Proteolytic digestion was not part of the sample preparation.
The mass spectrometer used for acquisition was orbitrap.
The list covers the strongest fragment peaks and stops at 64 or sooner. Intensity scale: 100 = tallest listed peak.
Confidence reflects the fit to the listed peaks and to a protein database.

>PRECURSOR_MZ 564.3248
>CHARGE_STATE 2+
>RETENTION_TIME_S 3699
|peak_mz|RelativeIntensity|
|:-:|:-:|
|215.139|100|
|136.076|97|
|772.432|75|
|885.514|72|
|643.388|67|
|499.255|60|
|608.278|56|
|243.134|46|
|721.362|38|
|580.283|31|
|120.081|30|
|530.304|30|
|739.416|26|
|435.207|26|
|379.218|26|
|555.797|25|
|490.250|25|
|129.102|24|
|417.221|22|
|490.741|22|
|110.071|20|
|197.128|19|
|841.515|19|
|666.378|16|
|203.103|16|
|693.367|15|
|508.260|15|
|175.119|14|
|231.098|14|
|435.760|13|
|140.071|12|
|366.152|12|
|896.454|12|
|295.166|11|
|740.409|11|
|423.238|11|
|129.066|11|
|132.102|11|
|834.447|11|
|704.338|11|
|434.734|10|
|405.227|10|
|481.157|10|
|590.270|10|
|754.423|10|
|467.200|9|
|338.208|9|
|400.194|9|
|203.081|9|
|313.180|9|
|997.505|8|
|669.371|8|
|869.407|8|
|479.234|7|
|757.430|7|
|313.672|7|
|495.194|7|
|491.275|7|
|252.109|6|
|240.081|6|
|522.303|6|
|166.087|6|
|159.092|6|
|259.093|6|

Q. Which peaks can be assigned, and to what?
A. 175.119 = y1+, 417.221 = y3+, 530.304 = y4+, 643.388 = y5+, 772.432 = y6+, 885.514 = y7+, 243.134 = b2+, 400.194 = y3-NH3+, 754.423 = y6-H2O+, 338.208 = b3-H2O+, 215.139 = a2+

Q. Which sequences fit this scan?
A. EILELLNQR
Est. probability: 99%
Probable co-eluting peptide: IENNHILYL [z=2] - 132.102 = y1+, 295.166 = y2+, 608.278 = b5+, 721.362 = b6+, 834.447 = b7+, 997.505 = b8+